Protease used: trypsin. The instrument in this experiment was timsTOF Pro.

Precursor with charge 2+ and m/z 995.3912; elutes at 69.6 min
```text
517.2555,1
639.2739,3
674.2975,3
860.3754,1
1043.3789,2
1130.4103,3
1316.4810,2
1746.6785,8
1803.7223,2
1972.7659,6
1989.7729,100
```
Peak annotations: 639.27 = y6, 1043.38 = y9, 1130.41 = y10, 1316.48 = y11, 1746.68 = y15, 1803.72 = y16, 674.30 = b6, 860.38 = b7, 1989.77 = parent
Proposed peptide: WGPFGEWSEC[Carbamidomethyl]DGC[Carbamidomethyl]SSTK, 90%
Modified residues: carbamidomethylation on C10 and carbamidomethylation on C13; Monoisotopic mass: 1988.7669 Da; Explained intensity: 95%; Backbone bonds with an ion: 6 of 16